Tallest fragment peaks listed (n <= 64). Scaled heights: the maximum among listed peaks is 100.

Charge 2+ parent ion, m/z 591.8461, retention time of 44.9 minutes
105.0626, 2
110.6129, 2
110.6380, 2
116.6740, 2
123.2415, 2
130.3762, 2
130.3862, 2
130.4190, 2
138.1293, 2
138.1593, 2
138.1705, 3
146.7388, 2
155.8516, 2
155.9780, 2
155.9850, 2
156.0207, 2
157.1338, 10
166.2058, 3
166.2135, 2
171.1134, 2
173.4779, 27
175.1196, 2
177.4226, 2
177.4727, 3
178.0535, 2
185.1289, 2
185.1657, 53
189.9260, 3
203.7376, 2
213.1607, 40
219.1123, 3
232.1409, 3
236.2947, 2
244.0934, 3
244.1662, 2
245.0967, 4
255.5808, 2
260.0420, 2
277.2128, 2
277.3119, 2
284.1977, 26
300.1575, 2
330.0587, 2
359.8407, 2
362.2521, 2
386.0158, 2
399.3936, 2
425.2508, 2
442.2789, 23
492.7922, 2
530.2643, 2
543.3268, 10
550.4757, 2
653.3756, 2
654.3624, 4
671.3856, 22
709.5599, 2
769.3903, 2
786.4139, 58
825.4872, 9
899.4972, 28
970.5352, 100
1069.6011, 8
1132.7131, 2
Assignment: IVAIDQTPIGR (confidence 0.99)
Chemical formula: C52H91N15O16 | Monoisotopic mass: 1181.6768 Da | Mass error: +0.7 ppm | Backbone bonds with an ion: 9 of 10 | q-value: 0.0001 | Protein: UvrABC system protein A (uvrA, Q72AK5) | Taxon: Nitratidesulfovibrio vulgaris | Stretches of unproven order: P8-I9
Peak annotations:
175.12 → y1+
232.14 → y2+
442.28 → y4+
543.33 → y5+
671.39 → y6+
786.41 → y7+
899.50 → y8+
970.54 → y9+
1069.60 → y10+
213.16 → b2+
284.20 → b3+
425.25 → y4-NH3+
653.38 → y6-H2O+
654.36 → y6-NH3+
769.39 → y7-NH3+
185.17 → a2+
157.13 → AI-CO internal
171.11 → VA internal
185.13 → AI internal
244.09 → DQ internal
300.16 → AID internal

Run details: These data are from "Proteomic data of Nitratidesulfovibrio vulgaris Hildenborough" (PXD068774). The material is from Nitratidesulfovibrio vulgaris str. Hildenborough. Sample conditions: strain: Hildenborough DSM 644; material: whole cell pellet; treatment: no sulfamethoxazole; dose: 0 µM; medium: hydrogen, acetate, sulfate; time: day 31, late stationary phase; extract: tryptic digest of crude extract. Proteolysis: trypsin. The fragmentation method was HCD, and the measurements were made on Orbitrap Fusion.